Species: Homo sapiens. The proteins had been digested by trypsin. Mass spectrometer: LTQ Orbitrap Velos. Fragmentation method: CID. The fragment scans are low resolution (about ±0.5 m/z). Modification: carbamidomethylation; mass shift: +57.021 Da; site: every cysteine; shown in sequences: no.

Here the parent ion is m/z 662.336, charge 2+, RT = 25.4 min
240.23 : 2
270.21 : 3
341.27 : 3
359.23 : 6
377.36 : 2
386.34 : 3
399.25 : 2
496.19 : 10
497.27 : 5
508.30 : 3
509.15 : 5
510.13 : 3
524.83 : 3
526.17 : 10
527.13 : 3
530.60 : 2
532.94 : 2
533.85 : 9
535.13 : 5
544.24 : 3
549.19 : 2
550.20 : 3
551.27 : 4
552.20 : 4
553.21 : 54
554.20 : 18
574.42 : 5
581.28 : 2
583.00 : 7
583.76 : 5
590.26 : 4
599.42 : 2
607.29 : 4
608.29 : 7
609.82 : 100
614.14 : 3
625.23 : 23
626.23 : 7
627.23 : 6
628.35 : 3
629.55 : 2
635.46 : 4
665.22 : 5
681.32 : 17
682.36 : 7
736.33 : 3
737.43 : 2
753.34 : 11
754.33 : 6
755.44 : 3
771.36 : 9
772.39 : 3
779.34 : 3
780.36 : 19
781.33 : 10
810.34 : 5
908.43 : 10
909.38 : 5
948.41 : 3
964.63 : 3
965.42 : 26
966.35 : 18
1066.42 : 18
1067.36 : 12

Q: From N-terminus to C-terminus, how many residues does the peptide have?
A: 13 amino acid residues.

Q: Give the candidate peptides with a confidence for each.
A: GTVTGQVQGPEDK[Label:13C(6)15N(2)], 99%

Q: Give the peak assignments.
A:
ion	m/z
y2	270.21
y3	399.25
y4	496.19
y5	553.21
y6	681.32
y7	780.36
y8	908.43
y9	965.42
y10	1066.42
y10++	533.85
b4	359.23
b6	544.24
b8	771.36
y9-NH3	948.41
b6-H2O	526.17
b8-H2O	753.34
b9-H2O	810.34
y5 isotope	554.20
y6 isotope	682.36
b8 isotope	772.39
y7 isotope	781.33
y8 isotope	909.38
y9 isotope	966.35
y10 isotope	1067.36

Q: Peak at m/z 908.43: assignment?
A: What appears at m/z 908.43 is y8, namely the last 8 residues (QVQGPEDK), charge 1+.

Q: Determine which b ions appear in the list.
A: b4, b6 and b8.